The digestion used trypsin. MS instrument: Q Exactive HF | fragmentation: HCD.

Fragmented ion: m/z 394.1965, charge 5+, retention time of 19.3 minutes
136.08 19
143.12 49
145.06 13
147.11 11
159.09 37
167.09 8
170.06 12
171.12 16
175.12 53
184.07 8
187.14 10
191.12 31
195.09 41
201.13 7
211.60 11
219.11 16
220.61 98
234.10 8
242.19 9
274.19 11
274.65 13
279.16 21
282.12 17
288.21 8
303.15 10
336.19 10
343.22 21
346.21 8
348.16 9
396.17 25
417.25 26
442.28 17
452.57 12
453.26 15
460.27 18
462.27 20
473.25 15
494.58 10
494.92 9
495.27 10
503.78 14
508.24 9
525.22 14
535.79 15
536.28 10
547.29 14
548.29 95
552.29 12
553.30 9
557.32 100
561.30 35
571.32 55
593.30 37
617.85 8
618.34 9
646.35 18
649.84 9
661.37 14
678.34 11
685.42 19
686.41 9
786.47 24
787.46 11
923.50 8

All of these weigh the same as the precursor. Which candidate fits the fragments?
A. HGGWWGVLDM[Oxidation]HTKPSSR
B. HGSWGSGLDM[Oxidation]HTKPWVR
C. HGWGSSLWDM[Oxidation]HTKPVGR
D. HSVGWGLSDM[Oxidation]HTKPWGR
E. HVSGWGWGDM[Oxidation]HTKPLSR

The answer is B, HGSWGSGLDM[Oxidation]HTKPWVR.

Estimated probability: 99%
Ion assignments:
mz,ion
159.09,imm W
167.09,a2
175.12,y1
195.09,b2
274.19,y2
279.16,y4++
282.12,b3
343.22,y5++
452.57,y11+++
453.26,y7-H2O++
460.27,y3
462.27,y7++
503.78,y8-CH4SO++
525.22,b5
535.79,y8++
557.32,y4
561.30,y9-CH4SO++
593.30,y9++
646.35,y11-CH4SO++
649.84,y10++
678.34,y11++
685.42,y5
786.47,y6
923.50,y7